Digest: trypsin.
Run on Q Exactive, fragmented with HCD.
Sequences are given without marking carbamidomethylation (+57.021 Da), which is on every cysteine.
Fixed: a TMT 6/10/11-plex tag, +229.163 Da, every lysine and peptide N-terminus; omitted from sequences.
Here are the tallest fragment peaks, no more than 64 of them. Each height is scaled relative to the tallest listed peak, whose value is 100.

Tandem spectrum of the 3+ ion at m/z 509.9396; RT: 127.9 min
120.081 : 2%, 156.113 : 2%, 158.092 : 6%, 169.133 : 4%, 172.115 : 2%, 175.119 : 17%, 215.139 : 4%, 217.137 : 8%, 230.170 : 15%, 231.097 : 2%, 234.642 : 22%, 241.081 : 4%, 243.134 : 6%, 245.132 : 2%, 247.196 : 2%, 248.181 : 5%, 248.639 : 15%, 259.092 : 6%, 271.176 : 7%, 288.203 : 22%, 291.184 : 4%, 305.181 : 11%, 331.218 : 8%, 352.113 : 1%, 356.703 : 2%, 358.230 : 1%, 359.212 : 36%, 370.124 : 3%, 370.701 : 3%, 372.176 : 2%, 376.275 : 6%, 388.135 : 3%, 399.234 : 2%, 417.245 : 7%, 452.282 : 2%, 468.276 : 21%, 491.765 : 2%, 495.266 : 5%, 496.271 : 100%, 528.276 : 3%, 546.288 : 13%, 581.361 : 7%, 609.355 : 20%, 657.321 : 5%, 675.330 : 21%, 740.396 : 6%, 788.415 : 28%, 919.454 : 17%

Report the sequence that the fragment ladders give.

Neutral mass 1526.797 Da (precursor m/z 509.9396, 3+).

The y ions, taken from the C-terminus, build up from water plus a proton (19.018):
y1 175.119: +156.101 = R
y2 288.203: +113.084 = L/I
y3 417.245: +129.042 = E
y4 546.288: +129.043 = E
y5 675.330: +129.042 = E
y6 788.415: +113.085 = L/I
y7 919.454: +131.039 = M
MH+ - last y ion: 608.35 = a gap that this step does not resolve

b ions in order from the N-terminus, measured from a proton (1.007):
b1 359.212: +358.205 = E with the terminal +229.16
b2 496.271: +137.059 = H
b3 609.355: +113.084 = L/I
b4 740.396: +131.041 = M

Matched peptide: EHLMLEEELR. Calculated mass: 1526.797 Da. These steps cannot tell L from I.

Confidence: near certain, 99%
Peak annotations:
y1-NH3	158.09
y1	175.12
int(LE-CO)	215.14
int(LM-CO)	217.14
cleaved tag	230.17
int(EE-CO)	231.10
int(EE-H2O)	241.08
int(LE)	243.13
int(LM)	245.13
b2++	248.64
int(EE)	259.09
y2-NH3	271.18
y2	288.20
b3++	305.18
a1	331.22
b1	359.21
int(EEE-H2O)	370.12
b4++	370.70
int(LEE)	372.18
int(EEE)	388.14
y3-H2O	399.23
y3	417.25
a2	468.28
b6++	491.77
b2	496.27
y4-H2O	528.28
y4	546.29
a3	581.36
b3	609.36
y5-H2O	657.32
y5	675.33
b4	740.40
y6	788.42
y7	919.45